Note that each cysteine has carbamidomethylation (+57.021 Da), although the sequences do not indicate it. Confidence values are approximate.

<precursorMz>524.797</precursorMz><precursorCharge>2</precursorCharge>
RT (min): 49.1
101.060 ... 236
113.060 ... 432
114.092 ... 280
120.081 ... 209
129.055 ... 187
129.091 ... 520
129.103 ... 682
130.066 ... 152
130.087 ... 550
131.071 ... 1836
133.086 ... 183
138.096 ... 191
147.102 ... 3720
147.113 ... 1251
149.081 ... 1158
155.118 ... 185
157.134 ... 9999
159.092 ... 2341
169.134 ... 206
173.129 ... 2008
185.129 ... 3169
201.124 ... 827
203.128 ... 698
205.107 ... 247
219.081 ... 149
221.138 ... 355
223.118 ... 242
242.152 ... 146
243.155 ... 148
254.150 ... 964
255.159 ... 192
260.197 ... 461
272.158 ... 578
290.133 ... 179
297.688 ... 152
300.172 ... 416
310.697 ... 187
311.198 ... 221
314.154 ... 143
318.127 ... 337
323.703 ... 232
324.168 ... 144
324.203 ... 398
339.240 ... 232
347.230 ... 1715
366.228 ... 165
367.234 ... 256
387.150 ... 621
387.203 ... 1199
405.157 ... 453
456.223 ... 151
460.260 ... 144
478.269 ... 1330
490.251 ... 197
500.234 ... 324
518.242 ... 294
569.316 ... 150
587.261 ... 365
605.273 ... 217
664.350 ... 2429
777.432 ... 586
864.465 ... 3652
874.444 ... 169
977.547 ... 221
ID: ALSLWMSIK
ID confidence: secure
Modified residues: none
Chemical formula: C49H81N11O12S
Calculated mass: 1047.5787 Da
Explained intensity: 71%
Bonds covered: 8 of 8
Order not shown by the fragments: none
Labelled peaks:
- y1-H2O+, 129.103
- y1-NH3+, 130.087
- y1+, 147.113
- a2+, 157.134
- imm. W, 159.092
- internal LS-CO, 173.129
- b2+, 185.129
- internal LS, 201.124
- internal MS, 219.081
- b3-H2O+, 254.150
- y2+, 260.197
- b3+, 272.158
- internal WM-CO, 290.133
- internal LW, 300.172
- internal WM, 318.127
- y5-NH3++, 324.168
- y3+, 347.230
- b4-H2O+, 367.234
- internal WMS-H2O, 387.150
- internal SLW, 387.203
- internal WMS, 405.157
- y4-H2O+, 460.260
- y4+, 478.269
- internal SLWM, 518.242
- y5+, 664.350
- y6+, 777.432
- y7+, 864.465
- y8+, 977.547

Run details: The protein sample was treated with trypsin for digestion. Spectra were recorded on Q Exactive HF using HCD fragmentation.